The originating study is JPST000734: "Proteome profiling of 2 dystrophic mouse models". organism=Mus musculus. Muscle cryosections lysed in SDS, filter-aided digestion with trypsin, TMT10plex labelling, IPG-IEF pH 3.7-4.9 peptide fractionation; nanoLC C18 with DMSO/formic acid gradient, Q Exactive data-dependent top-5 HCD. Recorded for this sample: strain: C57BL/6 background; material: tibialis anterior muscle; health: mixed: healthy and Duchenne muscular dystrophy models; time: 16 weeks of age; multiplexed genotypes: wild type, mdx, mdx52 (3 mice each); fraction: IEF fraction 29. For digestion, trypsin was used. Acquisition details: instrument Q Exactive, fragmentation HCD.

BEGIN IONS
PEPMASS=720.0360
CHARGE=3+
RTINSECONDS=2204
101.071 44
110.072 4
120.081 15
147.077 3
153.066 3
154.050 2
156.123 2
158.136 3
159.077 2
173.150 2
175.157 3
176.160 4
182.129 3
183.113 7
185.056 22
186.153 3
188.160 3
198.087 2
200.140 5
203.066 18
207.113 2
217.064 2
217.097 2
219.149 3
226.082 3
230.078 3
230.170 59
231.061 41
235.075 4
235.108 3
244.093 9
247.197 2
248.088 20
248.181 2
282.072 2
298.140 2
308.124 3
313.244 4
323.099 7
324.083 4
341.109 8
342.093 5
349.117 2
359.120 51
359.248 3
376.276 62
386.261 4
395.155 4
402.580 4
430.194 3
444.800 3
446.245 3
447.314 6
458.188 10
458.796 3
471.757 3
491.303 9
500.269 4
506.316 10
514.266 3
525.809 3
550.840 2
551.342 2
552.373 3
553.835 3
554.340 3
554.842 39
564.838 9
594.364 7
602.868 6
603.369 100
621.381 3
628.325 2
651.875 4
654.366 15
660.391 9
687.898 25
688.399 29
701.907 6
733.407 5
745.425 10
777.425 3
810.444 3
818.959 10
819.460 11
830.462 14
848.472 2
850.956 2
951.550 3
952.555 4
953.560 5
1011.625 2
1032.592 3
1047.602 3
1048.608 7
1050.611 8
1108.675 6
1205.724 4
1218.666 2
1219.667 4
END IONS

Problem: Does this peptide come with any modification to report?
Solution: Affirmative: oxidation on M7, a TMT 6/10/11-plex tag on K11 and a TMT 6/10/11-plex tag on K14.

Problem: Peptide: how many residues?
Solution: It has 14 residues.

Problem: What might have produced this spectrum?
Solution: DDQVFSM[Oxidation]NPPK[TMT6plex]YDK[TMT6plex] (almost certain)

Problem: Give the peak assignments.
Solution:
101.071,imm(Q)
120.081,imm(F)
203.066,a2
207.113,FS-CO internal
217.064,SM[Oxidation]-H2O internal
217.097,FS-H2O internal
230.170,tag ion
231.061,b2
235.075,SM[Oxidation] internal
235.108,FS internal
244.093,DQ internal
341.109,b3-H2O
342.093,b3-NH3
349.117,SM[Oxidation]N internal
359.120,b3
359.248,y1-NH3
376.276,y1
430.194,a4
458.188,b4
491.303,y2
506.316,y4 2+
552.373,PPK[TMT6plex] internal
554.842,y5 2+
594.364,y6-H2O 2+
603.369,y6 2+
651.875,y7-NH3 2+
654.366,y3
660.391,y7 2+
733.407,PK[TMT6plex]YD internal
745.425,y9-CH4SO 2+
777.425,y9 2+
818.959,y10-CH4SO 2+
819.460,y10-CH4SO 2+ M+1
830.462,PPK[TMT6plex]YD internal
850.956,y10 2+
1011.625,y4
1108.675,y5
1205.724,y6